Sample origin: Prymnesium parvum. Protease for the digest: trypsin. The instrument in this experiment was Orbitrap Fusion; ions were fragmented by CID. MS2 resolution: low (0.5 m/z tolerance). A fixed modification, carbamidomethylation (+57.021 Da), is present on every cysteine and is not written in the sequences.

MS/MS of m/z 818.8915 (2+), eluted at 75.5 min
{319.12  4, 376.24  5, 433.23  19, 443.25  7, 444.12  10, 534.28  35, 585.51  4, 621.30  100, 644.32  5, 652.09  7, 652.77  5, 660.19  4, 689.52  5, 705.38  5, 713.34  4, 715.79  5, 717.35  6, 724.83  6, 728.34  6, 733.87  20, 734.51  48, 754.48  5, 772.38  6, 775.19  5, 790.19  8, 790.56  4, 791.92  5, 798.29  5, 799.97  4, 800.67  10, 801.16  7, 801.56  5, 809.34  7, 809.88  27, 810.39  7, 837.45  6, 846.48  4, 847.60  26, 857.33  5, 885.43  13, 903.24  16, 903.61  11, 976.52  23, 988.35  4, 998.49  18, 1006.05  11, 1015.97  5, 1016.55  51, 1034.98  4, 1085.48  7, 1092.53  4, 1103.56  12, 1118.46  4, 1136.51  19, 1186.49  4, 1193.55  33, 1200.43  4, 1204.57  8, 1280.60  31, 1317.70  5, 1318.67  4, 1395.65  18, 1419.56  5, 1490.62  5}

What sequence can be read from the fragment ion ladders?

The precursor, m/z 818.8915 with charge state 2+, has neutral mass 1635.768 Da.

y ions in order from the C-terminus, measured from water plus a proton (19.018):
y 319.12: +300.10 = perhaps H + Y, or N + W (order unknown)
y 376.24: +57.12 = G
y 433.23: +56.99 = G
y 534.28: +101.05 = T
y 621.30: +87.02 = S
y 734.51: +113.21 = L/I
y 847.60: +113.09 = L/I
y 976.52: +128.92 = E
y 1136.51: +159.99 = C(+57.02)
y 1193.55: +57.04 = G
y 1280.60: +87.05 = S
y 1395.65: +115.05 = D
Beyond the last y ion, up to the whole peptide (MH+): 241.13 = perhaps K/Q + L/I (order unknown)

b series, N-terminal residue first, counted from a proton (1.007):
b 444.12: +443.11 = an unread stretch
b 903.24: +459.12 = an unread stretch
b 1016.55: +113.31 = L/I
b 1103.56: +87.01 = S
b 1204.57: +101.01 = T
b 1419.56: +214.99 = perhaps K/Q + S, or N + T (order unknown)
b 1490.62: +71.06 = A
From the last b ion up to MH+ less water: 128.15 = K/Q

The complement of y 319.12 lies 100.90 from b 1419.56: T

So far the sequence reads (241.13 Da)DSGCELLSTGGTA(K/Q), with masses in place of the unread parts. Read L as L or I.

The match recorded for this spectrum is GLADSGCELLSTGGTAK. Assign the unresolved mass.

GLA accounts for the 241.13 gap (calc. 241.143).
Total: 1635.777 Da calculated, 1635.768 Da from the precursor.

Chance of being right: 0.99
Matched peaks:
- y(3), 319.12
- y(4), 376.24
- y(5), 433.23
- b(5), 444.12
- y(6), 534.28
- y(7), 621.30
- y(8)-NH3, 717.35
- y(15)++, 733.87
- y(8), 734.51
- b(8)-H2O, 772.38
- y(16)++, 790.56
- precursor-H2O++, 809.88
- y(9), 847.60
- b(9)-H2O, 885.43
- b(9), 903.24
- y(10), 976.52
- b(10)-H2O, 998.49
- b(10), 1016.55
- b(11)-H2O, 1085.48
- b(11), 1103.56
- y(11)-H2O, 1118.46
- y(11), 1136.51
- b(12)-H2O, 1186.49
- y(12), 1193.55
- b(12), 1204.57
- y(13), 1280.60
- y(14), 1395.65
- b(15), 1419.56
- b(16), 1490.62